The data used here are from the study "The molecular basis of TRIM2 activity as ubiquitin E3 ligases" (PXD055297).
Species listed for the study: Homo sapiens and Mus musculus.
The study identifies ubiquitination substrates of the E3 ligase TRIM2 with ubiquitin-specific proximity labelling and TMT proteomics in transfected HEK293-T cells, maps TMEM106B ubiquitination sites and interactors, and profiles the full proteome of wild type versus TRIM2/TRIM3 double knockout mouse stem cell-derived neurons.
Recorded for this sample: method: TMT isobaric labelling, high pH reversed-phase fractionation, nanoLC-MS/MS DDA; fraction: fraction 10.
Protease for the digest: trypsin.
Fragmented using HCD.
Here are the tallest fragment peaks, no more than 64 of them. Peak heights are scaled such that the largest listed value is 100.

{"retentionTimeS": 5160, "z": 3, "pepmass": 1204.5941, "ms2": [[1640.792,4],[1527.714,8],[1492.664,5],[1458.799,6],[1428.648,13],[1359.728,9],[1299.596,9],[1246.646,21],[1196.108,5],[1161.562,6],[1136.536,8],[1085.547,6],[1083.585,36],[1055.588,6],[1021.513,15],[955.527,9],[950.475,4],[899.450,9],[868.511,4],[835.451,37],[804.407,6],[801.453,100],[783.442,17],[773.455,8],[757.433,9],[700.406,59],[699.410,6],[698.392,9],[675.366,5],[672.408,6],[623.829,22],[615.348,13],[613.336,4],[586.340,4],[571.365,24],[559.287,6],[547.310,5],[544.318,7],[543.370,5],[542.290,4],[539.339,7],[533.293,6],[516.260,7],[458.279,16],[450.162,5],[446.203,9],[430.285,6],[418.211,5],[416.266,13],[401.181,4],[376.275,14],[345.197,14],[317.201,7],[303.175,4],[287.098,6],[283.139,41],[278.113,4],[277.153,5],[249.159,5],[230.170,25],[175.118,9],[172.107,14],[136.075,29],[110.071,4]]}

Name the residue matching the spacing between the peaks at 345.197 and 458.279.
The gap equals 113.082 and corresponds to leucine or isoleucine (L/I), which has a residue mass of 113.084.

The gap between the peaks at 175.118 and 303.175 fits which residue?
Gap of 128.057 observed, consistent with residue mass 128.059 for glutamine (Q).

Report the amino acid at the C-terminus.
R (arginine).

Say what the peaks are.
y1 175.12; y2 303.18; y4 544.32; y7 899.45; b1 345.20; b2 458.28; b3 571.37; b4 700.41; b5 801.45; b7 955.53; b8 1083.59; b9 1246.65; b10 1359.73; b11 1458.80; y6-64 698.39; y7-64 835.45; y8-64 950.48; y9-64 1021.51; y10-64 1136.54; y11-64 1299.60; y12-64 1428.65; y13-64 1527.71; y14-64 1640.79; b5-18 783.44; a1 317.20; a2 430.29; a3 543.37; a4 672.41; a5 773.46; a8 1055.59; YL-28 internal 249.16; YL internal 277.15; YN internal 278.11; PGQ internal 283.14; NGD internal 287.10; PGQY internal 446.20; YNGD internal 450.16; PGQYL internal 559.29; imm(H) 110.07; imm(Y) 136.08; intact tag 230.17

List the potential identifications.
[+229.1629]-DLLETPGQYLVYNGDLVEYDADHM[+15.9949]AQLQR
Posterior probability: 90%
Close rivals: none close

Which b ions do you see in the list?
b1, b2, b3, b4, b5, b7, b8, b9, b10 and b11.